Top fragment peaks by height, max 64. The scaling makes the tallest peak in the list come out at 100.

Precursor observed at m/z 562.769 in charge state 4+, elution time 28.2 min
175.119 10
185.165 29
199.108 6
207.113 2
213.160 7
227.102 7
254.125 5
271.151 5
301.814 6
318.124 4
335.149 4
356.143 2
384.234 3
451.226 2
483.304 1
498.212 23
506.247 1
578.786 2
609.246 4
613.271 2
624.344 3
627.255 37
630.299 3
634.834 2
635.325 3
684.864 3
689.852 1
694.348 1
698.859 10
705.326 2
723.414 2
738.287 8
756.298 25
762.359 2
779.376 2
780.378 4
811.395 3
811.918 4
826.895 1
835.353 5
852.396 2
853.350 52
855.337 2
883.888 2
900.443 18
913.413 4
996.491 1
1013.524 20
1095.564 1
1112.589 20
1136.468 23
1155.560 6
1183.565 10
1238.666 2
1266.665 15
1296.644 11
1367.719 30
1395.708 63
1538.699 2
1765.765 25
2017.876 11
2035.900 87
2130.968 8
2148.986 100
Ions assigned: y1 = 175.12; a2 = 185.17; int EP-CO = 199.11; b2 = 213.16; int EP = 227.10; int NR = 271.15; y2-NH3 = 318.12; y2 = 335.15; int EPE = 356.14; int LNR = 384.23; b4 = 483.30; y3 = 498.21; y4-H2O = 609.25; y4 = 627.26; int PGGFRD = 630.30; b13-NH3^2 = 689.85; y5-H2O = 738.29; y5 = 756.30; y6 = 853.35; b10-NH3 = 1095.56; b10 = 1112.59; y9 = 1136.47; a12 = 1238.67; b12 = 1266.67; a13 = 1367.72; b13 = 1395.71; y15 = 1765.77; y17-H2O = 2017.88; y17 = 2035.90; y18-H2O = 2130.97; y18 = 2148.99
First choice: VLNRPGGFRDPGEPEEYC(+57.02)R
ID confidence: 99%
Modifications: carbamidomethylation on C18
Chemical formula: C96H146N30O31S
Protein match: Calmodulin (SMACR_04743, A0A8S9A6H6)
Protein's organism: Sordaria macrospora

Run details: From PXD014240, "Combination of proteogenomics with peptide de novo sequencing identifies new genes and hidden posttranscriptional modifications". The sample under study is from Sordaria macrospora. Experimental condition: strain: R19027 (wild type); genotype: wild type; genome: PRJNA391581; material: mycelium; time: 7 days; medium: BMM liquid medium; method: trypsin digestion, pH 8. enzyme=trypsin.